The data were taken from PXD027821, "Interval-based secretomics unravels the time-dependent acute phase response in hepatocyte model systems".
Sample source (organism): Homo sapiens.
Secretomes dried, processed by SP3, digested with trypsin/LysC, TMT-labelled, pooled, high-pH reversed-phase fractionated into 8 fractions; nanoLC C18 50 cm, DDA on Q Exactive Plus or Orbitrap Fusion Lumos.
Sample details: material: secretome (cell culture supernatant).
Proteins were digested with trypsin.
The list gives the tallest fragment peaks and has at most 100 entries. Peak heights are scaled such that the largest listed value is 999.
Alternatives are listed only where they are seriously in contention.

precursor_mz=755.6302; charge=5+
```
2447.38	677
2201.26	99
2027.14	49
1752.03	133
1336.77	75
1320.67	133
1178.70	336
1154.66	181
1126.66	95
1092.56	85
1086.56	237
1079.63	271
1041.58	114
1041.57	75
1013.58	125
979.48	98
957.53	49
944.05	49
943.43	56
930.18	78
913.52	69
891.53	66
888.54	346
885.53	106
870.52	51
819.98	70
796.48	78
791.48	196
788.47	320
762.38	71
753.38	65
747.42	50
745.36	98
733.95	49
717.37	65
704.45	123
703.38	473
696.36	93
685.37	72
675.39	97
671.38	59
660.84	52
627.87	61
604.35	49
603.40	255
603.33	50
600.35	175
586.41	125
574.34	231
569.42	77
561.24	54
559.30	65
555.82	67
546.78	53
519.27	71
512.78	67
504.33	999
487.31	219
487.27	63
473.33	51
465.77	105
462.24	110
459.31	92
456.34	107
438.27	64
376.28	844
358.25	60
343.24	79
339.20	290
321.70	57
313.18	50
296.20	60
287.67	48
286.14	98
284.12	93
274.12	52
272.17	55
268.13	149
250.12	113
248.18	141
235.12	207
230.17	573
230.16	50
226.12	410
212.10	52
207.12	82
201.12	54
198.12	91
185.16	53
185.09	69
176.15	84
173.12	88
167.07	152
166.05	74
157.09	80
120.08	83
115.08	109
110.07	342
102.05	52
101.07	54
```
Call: K(+229.16)TDELPQLVTLPHPNLHGPEILDVPSTVQK(+229.16)
Confidence: 90%
Also possible: (+229.16)-KTDELPQLVTLPHPNLHGPEILDVPSTVQK(+229.16) 5%
Same sequence; the site is what is uncertain.
Modified residues: a TMT 6/10/11-plex tag on K1 and a TMT 6/10/11-plex tag on K30; Molecular formula: C165[13C]8H283N41[15N]2O50; Theoretical neutral mass: 3773.1133 Da; Mass error: +0.3 ppm; Bonds covered: 13 of 29; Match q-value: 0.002; Source protein: Fibronectin (FN1, P02751); Protein's organism: Homo sapiens; Measured neutral mass: 3773.115 Da; Stretches of unproven order: K1-T2, L5-P6, V9-L16, H17-V24
Assigned peaks for the leading candidate: 376.28 y1, 504.33 y2, 603.40 y3, 704.45 y4, 791.48 y5, 888.54 y6, 459.31 b2, 230.16 b2++, 574.34 b3, 287.67 b3++, 703.38 b4, 913.52 b6, 1041.58 b7, 1154.66 b8, 1013.58 b16++, 487.31 y2-NH3, 870.52 y6-H2O, 685.37 b4-H2O, 512.78 b7-NH3++, 675.39 a4, 885.53 a6, 1126.66 a8, 268.13 int PST-H2O, 284.12 int GPE, 286.14 int PST, 339.20 int LPQ, 438.27 int PQLV, 462.24 int HPNL, 519.27 int PNLHG, 559.30 int PHPNL, 696.36 int PHPNLH, 110.07 imm(H), 230.17 whole tag